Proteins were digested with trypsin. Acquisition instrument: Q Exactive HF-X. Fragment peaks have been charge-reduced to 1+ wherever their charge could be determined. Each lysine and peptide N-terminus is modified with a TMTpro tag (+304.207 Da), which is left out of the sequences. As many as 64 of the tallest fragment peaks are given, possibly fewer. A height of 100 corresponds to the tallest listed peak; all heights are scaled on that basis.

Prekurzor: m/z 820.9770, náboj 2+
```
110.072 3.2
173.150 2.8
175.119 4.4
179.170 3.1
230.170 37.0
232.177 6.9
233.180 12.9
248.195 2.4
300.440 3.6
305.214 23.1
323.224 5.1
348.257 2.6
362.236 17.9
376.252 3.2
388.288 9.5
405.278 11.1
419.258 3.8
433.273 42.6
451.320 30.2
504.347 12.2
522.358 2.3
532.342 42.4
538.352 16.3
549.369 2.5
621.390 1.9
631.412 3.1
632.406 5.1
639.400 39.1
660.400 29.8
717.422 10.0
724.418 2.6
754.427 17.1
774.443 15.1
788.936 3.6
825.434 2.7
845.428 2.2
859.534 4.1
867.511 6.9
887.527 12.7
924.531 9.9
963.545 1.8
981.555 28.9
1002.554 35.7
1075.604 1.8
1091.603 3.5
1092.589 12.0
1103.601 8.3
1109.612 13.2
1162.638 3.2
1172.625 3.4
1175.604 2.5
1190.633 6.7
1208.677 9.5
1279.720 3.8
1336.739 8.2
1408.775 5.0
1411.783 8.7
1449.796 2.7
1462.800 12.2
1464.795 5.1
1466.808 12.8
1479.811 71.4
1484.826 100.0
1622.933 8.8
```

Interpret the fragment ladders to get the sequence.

The precursor at m/z 820.9770, charge 2+, has a neutral mass of 1639.939 Da.

y ladder, starting at 19.018 for water plus a proton, read from the C-terminus:
y1 451.320: +432.302 = K(+304.21)
y2 538.352: +87.032 = S
y3 639.400: +101.048 = T
y4 754.427: +115.027 = D
y5 867.511: +113.084 = L/I
y6 924.531: +57.020 = G
y7 981.555: +57.024 = G
y8 1109.612: +128.057 = Q
y9 1208.677: +99.065 = V
y10 1279.720: +71.043 = A
MH+ - last y ion: 361.23 = G with the terminal +304.21

Stepping through the b ions from the N-terminus, beginning from a proton (1.007):
b1 362.236: +361.229 = G with the terminal +304.21
b2 433.273: +71.037 = A
b3 532.342: +99.069 = V
b4 660.400: +128.058 = Q
b5 717.422: +57.022 = G
b6 774.443: +57.021 = G
b7 887.527: +113.084 = L/I
b8 1002.554: +115.027 = D
b9 1103.601: +101.047 = T
b10 1190.633: +87.032 = S
Last b ion to MH+ minus water: 432.30 = K(+304.21)

The peptide assignment is GAVQGGLDTSK, for which the calculated mass is 1639.939 Da. The masses do not tell L from I, so that choice is not read from the ladders.

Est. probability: 99%
Fragment annotation: 305.21 [intact tag] | 362.24 [b1] | 405.28 [a2] | 433.27 [b2] | 451.32 [y1] | 504.35 [a3] | 532.34 [b3] | 538.35 [y2] | 621.39 [y3-H2O] | 632.41 [a4] | 639.40 [y3] | 660.40 [b4] | 717.42 [b5] | 754.43 [y4] | 774.44 [b6] | 859.53 [a7] | 867.51 [y5] | 887.53 [b7] | 924.53 [y6] | 963.55 [y7-H2O] | 981.56 [y7] | 1002.55 [b8] | 1075.60 [a9] | 1091.60 [y8-H2O] | 1092.59 [y8-NH3] | 1103.60 [b9] | 1109.61 [y8] | 1162.64 [a10] | 1172.63 [b10-H2O] | 1190.63 [b10] | 1208.68 [y9] | 1279.72 [y10]